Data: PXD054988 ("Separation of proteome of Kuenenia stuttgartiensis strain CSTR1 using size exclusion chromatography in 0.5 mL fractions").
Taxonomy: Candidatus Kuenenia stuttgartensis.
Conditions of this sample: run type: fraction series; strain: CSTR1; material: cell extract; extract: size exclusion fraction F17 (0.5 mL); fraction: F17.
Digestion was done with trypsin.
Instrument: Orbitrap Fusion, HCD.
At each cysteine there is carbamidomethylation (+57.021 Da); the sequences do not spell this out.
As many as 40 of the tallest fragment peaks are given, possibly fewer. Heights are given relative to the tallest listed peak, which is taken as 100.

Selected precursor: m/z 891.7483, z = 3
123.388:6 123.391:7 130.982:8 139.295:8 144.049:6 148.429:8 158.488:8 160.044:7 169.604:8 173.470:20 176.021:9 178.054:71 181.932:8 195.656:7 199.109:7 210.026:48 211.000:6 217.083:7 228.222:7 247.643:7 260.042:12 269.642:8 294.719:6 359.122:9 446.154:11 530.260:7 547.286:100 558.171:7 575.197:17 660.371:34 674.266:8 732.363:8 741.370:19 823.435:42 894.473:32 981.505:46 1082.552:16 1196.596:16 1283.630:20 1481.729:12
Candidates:
1) DTNDEVSLFGNPTSNTSAYLPSSTR [0.99]
PTMs: none
Formula: C112H173N31O45
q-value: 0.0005
Neutral mass: 2672.223 Da
Fragment matches:
internal PT 199.11
b2 217.08
internal NDE 359.12
b4 446.15
y5-NH3 530.26
y5 547.29
b5-NH3 558.17
b5 575.20
y6 660.37
b6 674.27
y14-H2O++ 732.36
y14++ 741.37
y7 823.44
y8 894.47
y9 981.51
y10 1082.55
y11 1196.60
y12 1283.63
y14 1481.73